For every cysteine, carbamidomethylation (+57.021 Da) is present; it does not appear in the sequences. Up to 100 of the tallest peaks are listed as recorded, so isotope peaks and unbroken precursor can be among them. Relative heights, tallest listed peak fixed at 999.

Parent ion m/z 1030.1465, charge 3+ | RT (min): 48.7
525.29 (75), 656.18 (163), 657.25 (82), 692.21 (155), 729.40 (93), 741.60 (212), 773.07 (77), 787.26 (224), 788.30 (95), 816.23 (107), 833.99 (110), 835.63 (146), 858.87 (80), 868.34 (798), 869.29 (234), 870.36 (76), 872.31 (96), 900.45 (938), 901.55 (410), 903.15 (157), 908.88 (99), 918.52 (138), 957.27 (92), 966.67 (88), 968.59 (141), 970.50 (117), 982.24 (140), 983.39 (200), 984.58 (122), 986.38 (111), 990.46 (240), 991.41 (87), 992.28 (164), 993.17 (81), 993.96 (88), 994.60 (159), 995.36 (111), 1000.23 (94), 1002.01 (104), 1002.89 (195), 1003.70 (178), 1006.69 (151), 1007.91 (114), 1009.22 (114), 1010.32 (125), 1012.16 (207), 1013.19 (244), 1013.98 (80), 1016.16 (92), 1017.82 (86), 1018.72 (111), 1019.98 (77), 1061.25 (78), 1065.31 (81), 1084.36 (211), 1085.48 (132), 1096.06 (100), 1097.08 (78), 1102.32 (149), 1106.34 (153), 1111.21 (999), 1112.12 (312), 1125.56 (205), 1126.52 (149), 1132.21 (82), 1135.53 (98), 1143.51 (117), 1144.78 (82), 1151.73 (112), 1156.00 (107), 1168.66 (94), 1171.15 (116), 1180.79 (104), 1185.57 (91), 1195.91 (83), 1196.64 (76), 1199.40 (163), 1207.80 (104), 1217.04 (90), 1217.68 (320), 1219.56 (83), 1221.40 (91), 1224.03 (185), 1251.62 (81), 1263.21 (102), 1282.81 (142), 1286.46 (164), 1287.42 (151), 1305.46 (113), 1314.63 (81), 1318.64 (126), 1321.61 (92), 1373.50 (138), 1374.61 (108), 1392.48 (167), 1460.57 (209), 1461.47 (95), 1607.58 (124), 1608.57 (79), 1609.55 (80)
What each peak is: y4 = 525.29 | y5 +M = 656.18 | y7 +PD = 868.34 | y8 +D = 983.39 | y9 +T = 1084.36 | y10 +D = 1199.40 | y11 +S = 1286.46 | y12 +S = 1373.50 | y13 +S = 1460.57 | y14 +F = 1607.58 | y16 2+ +EV = 918.52 | y20 2+ = 1151.73 | b8 = 900.45 | b10 +PQ = 1125.56 | b13 2+ +KEV = 741.60 | b18 2+ = 1002.89 | b20 2+ +TD = 1111.21 | b22 2+ +PD = 1217.04 | b23 2+ +M = 1282.81 | y5 13C = 657.25 | y7 13C = 869.29 | b8 13C = 901.55 | y8 13C = 984.58 | y9 13C = 1085.48 | b10 13C = 1126.52 | y11 13C = 1287.42 | y12 13C = 1374.61 | y13 13C = 1461.47 | y14 13C = 1608.57
Candidate: GETLRTELPQKEVFSSSDTDPDMAFCK (firm, 99%)
Modifications: only the fixed ones; Molecular formula: C131H206N34O48S2; Error: +0.4 ppm; Share of listed intensity explained: 44%; Backbone bonds with an ion: 14 of 26; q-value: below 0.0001; Source protein: Multifunctional procollagen lysine hydroxylase and glycosyltransferase LH3 (Plod3, Q9R0E1); Order not fixed by the main ion series: G1-E7, P9-Q10, E12-V13, P21-D22, A24-K27

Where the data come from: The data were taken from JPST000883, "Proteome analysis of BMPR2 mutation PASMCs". The sample derives from Mus musculus. Protease used: trypsin. Source instrument: Orbitrap Fusion ETD. Fragment masses are of low resolution, good to about 0.5 m/z.